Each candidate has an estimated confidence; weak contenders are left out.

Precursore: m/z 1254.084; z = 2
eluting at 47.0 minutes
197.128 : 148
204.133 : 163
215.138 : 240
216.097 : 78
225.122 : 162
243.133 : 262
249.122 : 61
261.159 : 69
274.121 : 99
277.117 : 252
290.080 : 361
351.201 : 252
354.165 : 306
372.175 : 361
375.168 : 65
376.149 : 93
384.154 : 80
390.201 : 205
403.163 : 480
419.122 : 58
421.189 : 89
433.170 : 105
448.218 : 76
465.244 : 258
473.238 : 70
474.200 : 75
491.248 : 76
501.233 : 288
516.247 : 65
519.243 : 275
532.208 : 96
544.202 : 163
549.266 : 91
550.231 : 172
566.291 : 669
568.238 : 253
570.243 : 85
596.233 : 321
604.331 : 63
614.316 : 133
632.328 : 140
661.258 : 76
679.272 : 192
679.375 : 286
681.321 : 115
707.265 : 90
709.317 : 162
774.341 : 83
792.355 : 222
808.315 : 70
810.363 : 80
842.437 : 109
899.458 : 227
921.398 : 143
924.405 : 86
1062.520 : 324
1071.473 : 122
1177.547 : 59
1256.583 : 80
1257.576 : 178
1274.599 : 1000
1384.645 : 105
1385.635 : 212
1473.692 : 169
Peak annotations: 1274.599 [y11], 566.291 [y5], 403.163 [int(LC(+57.02)E)], 290.080 [int(C(+57.02)E)], 372.175 [b3], 1062.520 [y9], 596.233 [int(PDYGY)], 354.165 [b3-H2O], 501.233 [b4-H2O], 679.375 [y6], 519.243 [b4], 243.133 [b2], 465.244 [y4], 351.201 [y3], 277.117 [int(EF)], 215.138 [a2], 899.458 [y8], 792.355 [b6], 1385.635 [y12-NH3], 390.201 [int(IEF)], 1257.576 [y11-NH3], 550.231 [int(EFLC(+57.02))], 1473.692 [y13], 204.133 [y2], 225.122 [b2-H2O], 709.317 [int(PDYGYI)], 921.398 [b7], 632.328 [b5], 614.316 [b5-H2O], 842.437 [y7], 1384.645 [y12-H2O], 433.170 [int(PDYG)], 274.121 [int(LC(+57.02))], 376.149 [int(PDY)], 549.266 [y5-NH3], 421.189 [int(FLC(+57.02))], 774.341 [b6-H2O], 384.154 [int(YGY)], 1256.583 [y11-H2O], 216.097 [int(TN)], 491.248 [a4], 448.218 [y4-NH3], 474.200 [int(C(+57.02)EIA)], 261.159 [int(FL)], 516.247 [int(LC(+57.02)EI)], 604.331 [a5], 249.122 [int(EF-CO)], 1177.547 [y10]
Interpretation: EIEFLC(+57.02)EIAQPDYGYITNFGK, near certain
Modified residues: carbamidomethylation on C6 | Explained intensity: 85% | Backbone bonds with an ion: 17 of 20 | Measured neutral mass: 2506.153 Da

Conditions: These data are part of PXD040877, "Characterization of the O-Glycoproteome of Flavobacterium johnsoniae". Organism: Flavobacterium johnsoniae UW101. The sample: strain: UW101; material: soluble fraction; extract: SDS-PAGE gel bands, trypsin digest. The digesting enzyme was trypsin. Spectra were acquired on Orbitrap Fusion Lumos.